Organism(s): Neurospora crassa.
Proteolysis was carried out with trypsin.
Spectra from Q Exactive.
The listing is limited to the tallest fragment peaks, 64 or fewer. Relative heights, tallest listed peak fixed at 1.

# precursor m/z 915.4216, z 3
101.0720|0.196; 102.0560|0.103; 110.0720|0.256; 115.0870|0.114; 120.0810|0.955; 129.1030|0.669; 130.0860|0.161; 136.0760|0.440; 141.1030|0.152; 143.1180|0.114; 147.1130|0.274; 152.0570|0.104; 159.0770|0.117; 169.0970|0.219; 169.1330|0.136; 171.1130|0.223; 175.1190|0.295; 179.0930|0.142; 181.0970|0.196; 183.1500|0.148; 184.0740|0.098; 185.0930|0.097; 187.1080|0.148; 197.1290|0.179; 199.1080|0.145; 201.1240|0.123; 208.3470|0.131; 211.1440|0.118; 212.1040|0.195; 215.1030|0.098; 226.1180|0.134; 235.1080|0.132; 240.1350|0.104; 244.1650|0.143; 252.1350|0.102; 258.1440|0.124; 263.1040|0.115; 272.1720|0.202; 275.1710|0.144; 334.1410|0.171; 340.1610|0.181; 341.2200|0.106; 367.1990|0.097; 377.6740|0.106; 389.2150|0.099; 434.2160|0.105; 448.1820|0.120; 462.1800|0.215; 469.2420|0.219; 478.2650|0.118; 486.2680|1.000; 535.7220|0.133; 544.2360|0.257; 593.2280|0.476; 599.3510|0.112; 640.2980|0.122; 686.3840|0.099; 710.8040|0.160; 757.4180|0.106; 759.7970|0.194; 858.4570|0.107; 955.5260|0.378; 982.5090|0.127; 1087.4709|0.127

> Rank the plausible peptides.
- NYRHS[Phospho]NAFDFEGLGTPTASLPNQK, very strong, 99%

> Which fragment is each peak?
147.1130 = y1, 275.1710 = y2, 389.2150 = y3, 486.2680 = y4, 599.3510 = y5, 686.3840 = y6, 757.4180 = y7, 955.5260 = y9, 478.2650 = y9^2, 434.2160 = b3, 462.1800 = b7^2, 593.2280 = b9^2, 759.7970 = b12^2, 129.1030 = y1-18, 130.0860 = y1-17, 258.1440 = y2-17, 469.2420 = y4-17, 640.2980 = b5-98, 377.6740 = b6-98^2, 1087.4709 = b9-98, 544.2360 = b9-98^2, 710.8040 = b12-98^2, 143.1180 = internal-GL-28, 159.0770 = internal-GT, 171.1130 = internal-GL, 181.0970 = internal-TP-18, 183.1500 = internal-LP-28, 199.1080 = internal-TP, 201.1240 = internal-SL, 211.1440 = internal-LP, 212.1040 = internal-PN, 235.1080 = internal-FD-28, 263.1040 = internal-FD, 334.1410 = internal-AFD, 340.1610 = internal-PNQ, 448.1820 = internal-NAFD, 101.0720 = imm. Q, 102.0560 = imm. E, 110.0720 = imm. H, 120.0810 = imm. F, 136.0760 = imm. Y

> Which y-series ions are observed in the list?
y1, y2, y3, y4, y5, y6, y7 and y9.